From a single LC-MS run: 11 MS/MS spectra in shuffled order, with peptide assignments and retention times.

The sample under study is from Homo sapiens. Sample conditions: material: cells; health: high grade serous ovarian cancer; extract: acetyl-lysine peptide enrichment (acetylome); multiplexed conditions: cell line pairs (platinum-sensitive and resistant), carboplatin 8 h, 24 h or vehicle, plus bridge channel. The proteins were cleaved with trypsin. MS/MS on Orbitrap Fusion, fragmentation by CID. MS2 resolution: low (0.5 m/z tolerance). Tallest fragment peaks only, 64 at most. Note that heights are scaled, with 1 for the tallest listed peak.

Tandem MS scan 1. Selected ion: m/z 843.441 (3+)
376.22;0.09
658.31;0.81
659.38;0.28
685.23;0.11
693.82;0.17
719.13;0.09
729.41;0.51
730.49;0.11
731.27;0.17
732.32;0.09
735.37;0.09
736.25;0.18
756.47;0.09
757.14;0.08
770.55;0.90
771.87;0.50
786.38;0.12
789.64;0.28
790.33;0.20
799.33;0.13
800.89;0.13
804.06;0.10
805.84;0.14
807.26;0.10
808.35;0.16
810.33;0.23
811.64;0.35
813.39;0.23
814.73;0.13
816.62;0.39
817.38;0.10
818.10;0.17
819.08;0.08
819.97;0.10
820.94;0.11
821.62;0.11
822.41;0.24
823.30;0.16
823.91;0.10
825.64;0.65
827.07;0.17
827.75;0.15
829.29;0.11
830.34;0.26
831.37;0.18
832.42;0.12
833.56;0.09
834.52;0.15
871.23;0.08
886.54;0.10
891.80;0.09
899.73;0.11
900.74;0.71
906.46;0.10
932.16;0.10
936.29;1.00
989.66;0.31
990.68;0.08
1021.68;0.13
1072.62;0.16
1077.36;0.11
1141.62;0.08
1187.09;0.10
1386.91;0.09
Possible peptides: {"(tmt)-C(cam)PEDVELC(cam)HK(ac)FIAPGQK(tmt)": "99%"}
Annotated peaks: y1 (376.22), y4 (658.31), y4 iso1 (659.38), b9²⁺ (685.23), y5 (729.41), y5 iso1 (730.49), b4 (731.27), b4 iso1 (732.32), b10²⁺ (770.55), b5 (830.34), b5 iso1 (831.37), y13²⁺ (899.73), b12²⁺ (900.74), b13²⁺ (936.29), y7 (989.66), y7 iso1 (990.68), y15²⁺ (1021.68), b7 (1072.62)
Eluted at 77.5 min

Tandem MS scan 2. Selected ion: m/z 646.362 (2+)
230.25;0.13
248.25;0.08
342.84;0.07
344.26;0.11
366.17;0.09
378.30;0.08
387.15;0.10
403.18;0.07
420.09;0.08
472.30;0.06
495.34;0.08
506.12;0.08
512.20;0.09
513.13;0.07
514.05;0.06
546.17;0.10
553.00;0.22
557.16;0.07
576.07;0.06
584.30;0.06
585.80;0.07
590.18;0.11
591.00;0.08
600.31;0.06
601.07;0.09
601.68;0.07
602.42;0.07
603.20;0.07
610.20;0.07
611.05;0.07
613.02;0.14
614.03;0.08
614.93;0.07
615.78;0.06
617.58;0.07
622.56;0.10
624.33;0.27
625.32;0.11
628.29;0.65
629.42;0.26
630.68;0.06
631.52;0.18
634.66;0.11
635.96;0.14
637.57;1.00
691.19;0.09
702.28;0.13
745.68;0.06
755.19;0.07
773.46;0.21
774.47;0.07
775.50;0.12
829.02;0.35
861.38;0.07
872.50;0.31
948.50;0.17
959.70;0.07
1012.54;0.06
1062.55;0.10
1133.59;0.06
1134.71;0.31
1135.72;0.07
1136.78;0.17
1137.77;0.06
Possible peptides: {"(tmt)-NSK(ac)TAVSASR": "99%"}
Annotated peaks: b1 (344.26), y4 (420.09), b3-NH3 (584.30), y6 (590.18), p-H2O²⁺ (637.57), b4 (702.28), b5 (773.46), b5 iso1 (774.47), y8 (861.38), b6 (872.50), y9 (948.50), b8-H2O (1012.54)
Eluted at 11.3 min

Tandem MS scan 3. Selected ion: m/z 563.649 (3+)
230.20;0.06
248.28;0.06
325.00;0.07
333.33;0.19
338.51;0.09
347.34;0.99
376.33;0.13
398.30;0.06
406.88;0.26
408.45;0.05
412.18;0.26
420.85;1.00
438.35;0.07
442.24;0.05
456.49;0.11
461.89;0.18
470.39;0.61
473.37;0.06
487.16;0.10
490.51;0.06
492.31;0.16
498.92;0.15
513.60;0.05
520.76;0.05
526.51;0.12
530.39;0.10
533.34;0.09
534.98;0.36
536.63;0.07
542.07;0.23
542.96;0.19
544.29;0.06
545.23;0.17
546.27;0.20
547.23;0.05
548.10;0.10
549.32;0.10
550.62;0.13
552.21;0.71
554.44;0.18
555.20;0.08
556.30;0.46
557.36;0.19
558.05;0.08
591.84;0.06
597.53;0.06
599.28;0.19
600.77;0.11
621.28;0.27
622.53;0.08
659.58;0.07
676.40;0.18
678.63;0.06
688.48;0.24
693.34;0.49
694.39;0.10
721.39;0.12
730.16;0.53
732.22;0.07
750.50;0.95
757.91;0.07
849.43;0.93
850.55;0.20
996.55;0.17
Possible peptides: {"(tmt)-LVNHFVEEFK(ac)R": "99%"}
Annotated peaks: b4²⁺ (347.34), b5²⁺ (420.85), b2 (442.24), b6²⁺ (470.39), y3 (492.31), y7²⁺ (498.92), b7²⁺ (534.98), b3 (556.30), b3 iso1 (557.36), b8²⁺ (599.28), y4 (621.28), b4-NH3 (676.40), b4 (693.34), b4 iso1 (694.39), y5 (750.50), b10²⁺ (757.91), y6 (849.43), y6 iso1 (850.55), y7 (996.55)
Eluted at 89.1 min

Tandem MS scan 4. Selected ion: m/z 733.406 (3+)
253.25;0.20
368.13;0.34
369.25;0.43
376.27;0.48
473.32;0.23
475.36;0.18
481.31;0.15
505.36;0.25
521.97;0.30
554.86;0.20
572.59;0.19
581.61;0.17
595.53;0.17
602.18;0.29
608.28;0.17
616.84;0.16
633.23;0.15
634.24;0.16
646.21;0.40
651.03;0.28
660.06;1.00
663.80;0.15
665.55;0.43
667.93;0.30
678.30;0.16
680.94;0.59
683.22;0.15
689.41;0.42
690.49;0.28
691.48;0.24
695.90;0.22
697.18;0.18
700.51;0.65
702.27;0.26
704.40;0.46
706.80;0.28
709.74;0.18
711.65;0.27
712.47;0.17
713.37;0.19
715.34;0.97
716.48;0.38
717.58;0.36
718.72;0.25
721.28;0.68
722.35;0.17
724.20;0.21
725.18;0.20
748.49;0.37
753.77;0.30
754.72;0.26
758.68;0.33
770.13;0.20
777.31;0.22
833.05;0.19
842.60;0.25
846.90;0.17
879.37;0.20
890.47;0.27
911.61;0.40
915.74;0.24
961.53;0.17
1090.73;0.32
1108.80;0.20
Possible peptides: {"(tmt)-FAMVVIAEPLQSWQPPR": "99%"}
Annotated peaks: y3 (369.25), y9²⁺ (554.86), b10²⁺ (651.03), b4 (678.30), y5 (683.22), y12²⁺ (711.65), b11²⁺ (715.34), b12²⁺ (758.68), b5 (777.31), b13-H2O²⁺ (842.60), b6 (890.47), y16²⁺ (911.61), b14²⁺ (915.74), b7 (961.53), b8 (1090.73)
Eluted at 154.4 min

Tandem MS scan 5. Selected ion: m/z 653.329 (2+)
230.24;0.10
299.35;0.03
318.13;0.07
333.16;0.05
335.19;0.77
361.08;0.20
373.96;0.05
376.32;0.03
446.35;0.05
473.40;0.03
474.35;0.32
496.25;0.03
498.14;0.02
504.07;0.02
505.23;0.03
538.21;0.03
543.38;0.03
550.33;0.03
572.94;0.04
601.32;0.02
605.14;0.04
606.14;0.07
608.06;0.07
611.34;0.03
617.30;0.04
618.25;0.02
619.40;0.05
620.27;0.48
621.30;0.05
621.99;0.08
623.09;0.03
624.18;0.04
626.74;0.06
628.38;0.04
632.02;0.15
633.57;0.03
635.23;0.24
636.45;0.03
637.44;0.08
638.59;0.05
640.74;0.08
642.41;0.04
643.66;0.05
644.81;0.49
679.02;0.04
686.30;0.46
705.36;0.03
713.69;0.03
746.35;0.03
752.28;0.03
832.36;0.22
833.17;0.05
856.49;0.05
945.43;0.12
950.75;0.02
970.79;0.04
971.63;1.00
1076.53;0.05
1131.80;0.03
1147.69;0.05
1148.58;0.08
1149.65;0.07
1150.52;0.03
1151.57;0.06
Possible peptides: {"(tmt)-MLPDK(ac)DC(cam)R": "98%"}
Annotated peaks: y2-NH3 (318.13), a1 (333.16), y2 (335.19), b1 (361.08), a2 (446.35), b2 (474.35), a3 (543.38), y4 (620.27), y4 iso1 (621.30), b4 (686.30), y6 (832.36), y6 iso1 (833.17), b5 (856.49), y7 (945.43), b6 (971.63)
Eluted at 37.8 min

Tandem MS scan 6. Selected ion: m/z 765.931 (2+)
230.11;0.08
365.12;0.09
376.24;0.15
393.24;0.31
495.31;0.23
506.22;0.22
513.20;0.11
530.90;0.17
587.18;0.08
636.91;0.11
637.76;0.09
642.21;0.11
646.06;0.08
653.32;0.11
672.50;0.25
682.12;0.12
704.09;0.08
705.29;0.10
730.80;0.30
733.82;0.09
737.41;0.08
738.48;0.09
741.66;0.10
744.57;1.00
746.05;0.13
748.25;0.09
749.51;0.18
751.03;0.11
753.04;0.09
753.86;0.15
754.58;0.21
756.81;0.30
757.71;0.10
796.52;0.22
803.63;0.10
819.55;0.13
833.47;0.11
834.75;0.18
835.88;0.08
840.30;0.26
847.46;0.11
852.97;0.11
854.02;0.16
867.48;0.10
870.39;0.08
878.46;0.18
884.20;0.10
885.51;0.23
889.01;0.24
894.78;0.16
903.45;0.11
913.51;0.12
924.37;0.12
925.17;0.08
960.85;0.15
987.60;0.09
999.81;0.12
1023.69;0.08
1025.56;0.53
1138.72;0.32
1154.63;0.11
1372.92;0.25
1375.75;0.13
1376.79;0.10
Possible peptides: {"(tmt)-YIFTMLSSLAR": "99%"}
Annotated peaks: b1 (393.24), b2 (506.22), b3 (653.32), b4 (754.58), p-H2O²⁺ (756.81), b5-H2O (867.48), y8 (878.46), b5 (885.51), y9 (1025.56), y10 (1138.72), b8-H2O (1154.63)
Eluted at 165.4 min

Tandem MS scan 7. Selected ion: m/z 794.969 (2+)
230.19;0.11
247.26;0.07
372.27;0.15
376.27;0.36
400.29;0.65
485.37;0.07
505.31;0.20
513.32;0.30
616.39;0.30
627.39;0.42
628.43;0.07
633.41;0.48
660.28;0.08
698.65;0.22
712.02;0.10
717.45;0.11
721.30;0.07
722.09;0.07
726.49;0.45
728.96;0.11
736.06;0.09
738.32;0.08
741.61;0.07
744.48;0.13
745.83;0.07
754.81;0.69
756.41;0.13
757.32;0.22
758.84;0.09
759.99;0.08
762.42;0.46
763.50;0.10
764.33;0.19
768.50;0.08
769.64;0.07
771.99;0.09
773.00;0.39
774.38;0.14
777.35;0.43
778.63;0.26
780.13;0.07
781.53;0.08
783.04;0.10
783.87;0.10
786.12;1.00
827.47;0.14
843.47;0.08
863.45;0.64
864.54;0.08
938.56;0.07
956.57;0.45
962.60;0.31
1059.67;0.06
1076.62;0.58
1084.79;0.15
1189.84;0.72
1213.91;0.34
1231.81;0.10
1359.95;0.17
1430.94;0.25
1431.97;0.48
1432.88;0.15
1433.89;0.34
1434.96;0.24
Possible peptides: {"(tmt)-K(ac)LNVTEQEK(tmt)": "99%"}
Annotated peaks: a1 (372.27), y1 (376.27), b1 (400.29), a2 (485.37), y2 (505.31), b2 (513.32), y3-NH3 (616.39), b3 (627.39), b3 iso1 (628.43), y3 (633.41), b4 (726.49), y4-H2O (744.48), y4 (762.42), y4 iso1 (763.50), p-H2O²⁺ (786.12), b5 (827.47), y5 (863.45), y5 iso1 (864.54), b6-H2O (938.56), b6 (956.57), y6 (962.60), y7-NH3 (1059.67), y7 (1076.62), y8 (1189.84)
Eluted at 42.9 min

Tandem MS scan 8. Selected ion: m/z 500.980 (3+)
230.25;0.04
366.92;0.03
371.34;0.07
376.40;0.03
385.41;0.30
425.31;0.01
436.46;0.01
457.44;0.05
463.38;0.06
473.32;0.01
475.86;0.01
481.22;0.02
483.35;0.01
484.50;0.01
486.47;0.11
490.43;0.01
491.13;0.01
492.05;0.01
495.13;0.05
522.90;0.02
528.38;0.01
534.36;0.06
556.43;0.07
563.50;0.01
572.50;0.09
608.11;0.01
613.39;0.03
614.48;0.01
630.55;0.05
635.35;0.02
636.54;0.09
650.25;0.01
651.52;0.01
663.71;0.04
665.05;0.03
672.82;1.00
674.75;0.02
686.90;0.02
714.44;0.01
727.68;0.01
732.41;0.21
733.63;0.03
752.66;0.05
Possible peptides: {"(tmt)-GK(ac)VGRPTASK(tmt)": "99%"}
Annotated peaks: y5²⁺ (366.92), b5²⁺ (385.41), b2 (457.44), y2 (463.38), p-H2O³⁺ (495.13), y8²⁺ (522.90), y3 (534.36), b3 (556.43), b4 (613.39), b4 iso1 (614.48), y4 (635.35), y5 (732.41)
Eluted at 15.0 min

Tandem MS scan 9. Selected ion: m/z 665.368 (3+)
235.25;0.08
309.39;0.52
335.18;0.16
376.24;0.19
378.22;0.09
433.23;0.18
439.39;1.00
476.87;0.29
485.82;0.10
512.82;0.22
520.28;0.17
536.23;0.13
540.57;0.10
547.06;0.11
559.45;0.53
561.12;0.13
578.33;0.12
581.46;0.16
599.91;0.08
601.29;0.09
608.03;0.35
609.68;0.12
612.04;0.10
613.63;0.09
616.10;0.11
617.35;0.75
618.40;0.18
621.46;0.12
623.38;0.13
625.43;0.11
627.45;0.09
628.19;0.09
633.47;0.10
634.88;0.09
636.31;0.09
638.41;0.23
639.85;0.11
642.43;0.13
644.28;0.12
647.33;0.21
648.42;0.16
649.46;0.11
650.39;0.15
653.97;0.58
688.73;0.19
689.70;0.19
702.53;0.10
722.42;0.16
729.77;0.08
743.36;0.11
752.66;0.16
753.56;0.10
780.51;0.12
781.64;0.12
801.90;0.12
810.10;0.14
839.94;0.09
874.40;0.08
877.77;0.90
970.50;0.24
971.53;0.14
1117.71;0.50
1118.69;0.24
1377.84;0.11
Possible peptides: {"(tmt)-FYVLSMFPYPSGK(tmt)": "99%"}
Annotated peaks: y4²⁺ (309.39), y1 (376.24), y2 (433.23), y6²⁺ (439.39), b6-H2O²⁺ (476.87), b6²⁺ (485.82), y7²⁺ (512.82), y3 (520.28), b7²⁺ (559.45), y8²⁺ (578.33), b8²⁺ (608.03), y4 (617.35), y4 iso1 (618.40), y5 (780.51), b12²⁺ (810.10), b6 (970.50), b6 iso1 (971.53), b7 (1117.71), b7 iso1 (1118.69)
Eluted at 155.6 min

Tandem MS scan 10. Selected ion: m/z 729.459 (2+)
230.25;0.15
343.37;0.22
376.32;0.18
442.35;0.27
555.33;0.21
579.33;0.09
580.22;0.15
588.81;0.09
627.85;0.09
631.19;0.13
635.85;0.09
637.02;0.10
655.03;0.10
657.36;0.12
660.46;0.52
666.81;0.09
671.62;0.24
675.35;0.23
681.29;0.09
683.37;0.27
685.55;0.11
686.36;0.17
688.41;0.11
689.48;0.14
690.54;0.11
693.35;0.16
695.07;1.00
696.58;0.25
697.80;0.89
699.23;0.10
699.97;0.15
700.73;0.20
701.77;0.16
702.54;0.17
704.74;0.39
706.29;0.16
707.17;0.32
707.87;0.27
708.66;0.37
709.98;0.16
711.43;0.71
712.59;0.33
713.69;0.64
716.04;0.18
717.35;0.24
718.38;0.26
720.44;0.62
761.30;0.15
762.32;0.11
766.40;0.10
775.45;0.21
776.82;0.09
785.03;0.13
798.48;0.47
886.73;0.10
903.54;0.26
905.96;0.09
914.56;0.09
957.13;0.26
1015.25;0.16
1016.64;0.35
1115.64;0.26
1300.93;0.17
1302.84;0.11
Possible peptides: {"(tmt)-LVIQDK(ac)NK(tmt)": "99%"}
Annotated peaks: b1 (343.37), y1 (376.32), b2 (442.35), b3 (555.33), y3 (660.46), b4 (683.37), p-H2O²⁺ (720.44), y4 (775.45), b5 (798.48), y5 (903.54), y6 (1016.64), y7 (1115.64)
Eluted at 54.6 min

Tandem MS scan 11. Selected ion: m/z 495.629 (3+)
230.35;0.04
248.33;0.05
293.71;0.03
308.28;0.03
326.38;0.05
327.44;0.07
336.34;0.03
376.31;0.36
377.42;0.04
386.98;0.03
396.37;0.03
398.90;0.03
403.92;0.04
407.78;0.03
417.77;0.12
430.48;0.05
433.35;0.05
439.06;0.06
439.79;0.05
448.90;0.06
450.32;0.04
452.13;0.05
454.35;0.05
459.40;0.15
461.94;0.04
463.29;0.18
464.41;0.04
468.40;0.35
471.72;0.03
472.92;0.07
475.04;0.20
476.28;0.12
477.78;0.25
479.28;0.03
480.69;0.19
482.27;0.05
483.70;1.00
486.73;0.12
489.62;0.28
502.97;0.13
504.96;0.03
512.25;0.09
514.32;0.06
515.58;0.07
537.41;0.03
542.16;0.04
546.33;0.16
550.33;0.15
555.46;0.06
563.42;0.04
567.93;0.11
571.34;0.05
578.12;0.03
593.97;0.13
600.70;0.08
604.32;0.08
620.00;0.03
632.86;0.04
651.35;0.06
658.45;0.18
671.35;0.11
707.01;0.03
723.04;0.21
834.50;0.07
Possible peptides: {"(tmt)-AVTK(ac)YTSSK(tmt)": "90%"}
Annotated peaks: y1 (376.31), y1 iso1 (377.42), y5²⁺ (407.78), b5²⁺ (417.77), b6-H2O²⁺ (459.40), y2 (463.29), y2 iso1 (464.41), b6²⁺ (468.40), y6-H2O²⁺ (483.70), p-H2O³⁺ (489.62), b7-H2O²⁺ (502.97), b7²⁺ (512.25), b8-H2O²⁺ (546.33), y3 (550.33), y4 (651.35), b4 (671.35), b5 (834.50)
Eluted at 35.1 min